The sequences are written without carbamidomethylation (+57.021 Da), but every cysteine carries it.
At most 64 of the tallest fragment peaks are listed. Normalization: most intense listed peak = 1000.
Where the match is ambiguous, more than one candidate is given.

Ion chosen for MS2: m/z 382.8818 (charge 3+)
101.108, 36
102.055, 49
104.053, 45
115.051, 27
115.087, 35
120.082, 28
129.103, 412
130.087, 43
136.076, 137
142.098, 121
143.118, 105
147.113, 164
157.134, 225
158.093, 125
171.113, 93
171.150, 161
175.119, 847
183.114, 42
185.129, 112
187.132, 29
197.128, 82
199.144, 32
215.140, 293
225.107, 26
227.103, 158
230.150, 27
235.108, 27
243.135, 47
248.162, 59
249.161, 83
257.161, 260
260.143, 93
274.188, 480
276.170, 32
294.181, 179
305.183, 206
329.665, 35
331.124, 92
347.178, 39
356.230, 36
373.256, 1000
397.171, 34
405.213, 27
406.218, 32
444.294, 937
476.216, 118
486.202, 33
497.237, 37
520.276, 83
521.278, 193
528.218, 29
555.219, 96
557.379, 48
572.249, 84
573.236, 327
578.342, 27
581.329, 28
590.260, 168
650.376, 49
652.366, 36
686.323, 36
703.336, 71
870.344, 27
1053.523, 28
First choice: KMSENLAVVR, probability 0.99
Mods: none
Intensity explained: 64%
Cleavages seen: 8 of 9
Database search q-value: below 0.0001
Protein: Aconitate hydratase, mitochondrial (tca-3, Q7S4W0)
Position in protein: 51-60
Protein's organism: Neurospora crassa
Precursor neutral mass: 1145.624 Da
Annotation:
y1 +R	175.119
y2 +V	274.188
y3 +V	373.256
y3 2+	187.132
y4 +A	444.294
y5 +L	557.379
b2 +KM	260.143
b3 +S	347.178
b4 +E	476.216
b5 +N	590.260
y1-NH3	158.093
y2-NH3	257.161
y3-NH3	356.230
b5-H2O	572.249
b5-NH3	573.236
b6-NH3	686.323
a1	101.108
internal AV-CO	143.118
internal LA-CO	157.134
internal AV	171.113
internal VV-CO	171.150
internal LA	185.129
internal VV	199.144
internal SEN	331.124
imm E	102.055
imm M	104.053

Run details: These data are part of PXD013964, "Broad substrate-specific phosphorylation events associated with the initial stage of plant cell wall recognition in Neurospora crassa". Sampled organism(s): Neurospora crassa. Sample details: strain: FGSC 2489; genotype: wild type; medium: Vogel's salts, pre-grown on 2% sucrose; treatment: D-xylose; dose: 2 mM; time: 2 minute. Proteolysis: trypsin. MS used: Q Exactive.